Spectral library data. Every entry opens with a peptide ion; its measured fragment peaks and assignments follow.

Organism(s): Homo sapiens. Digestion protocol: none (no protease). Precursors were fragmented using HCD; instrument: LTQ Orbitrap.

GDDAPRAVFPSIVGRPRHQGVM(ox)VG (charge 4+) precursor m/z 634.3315
120.0804 52 immonium F
127.0499 15
129.1019 5
145.0603 8 a2
173.0551 15 b2
175.1071 25 y2
185.0913 5 int(PS)
288.0815 18 b3
377.6944 18
391.6918 8 b8(2+)
395.2759 6
451.2286 7
465.2261 6 b9(2+)
477.9243 29
514.6248 8
535.9576 15 y15(3+)
544.3264 8
562.3376 19
592.5737 5
592.8239 6
605.3160 6 y11(2+)
616.3710 9
618.3296 14 p-64(4+)
618.5809 15 p-64(4+) isotope
622.8508 5 y12-64(2+)
628.8692 6
642.8666 10
654.8502 14 y12(2+)
667.8582 10
668.0336 9
668.3646 14
670.3876 7
679.3930 6 y13-64(2+)
681.3766 5
683.3098 12 b7
684.3851 7
691.7140 10
704.7340 9
705.3630 10 b20(3+)
711.3920 15 y13(2+)
716.3840 42
722.9088 13 y14-64(2+)
726.0675 20 y20(3+)
729.0616 22
730.0571 23
733.0588 5
738.3928 40 b21(3+)
749.7457 11 y21(3+)
751.9210 6
754.3798 12 a8
754.9073 32 y14(2+)
756.7394 24
766.0717 22
771.4346 45 y15-64(2+)
773.3992 5
781.7336 6
782.3765 62 b8
787.4044 100 b22(3+)
794.4293 7 y15-18(2+)
803.4334 78 y15(2+)
811.0946 9
876.9667 8 y16(2+)
901.4499 11 a9
929.4453 53 b9
Assignment confidence: 0.99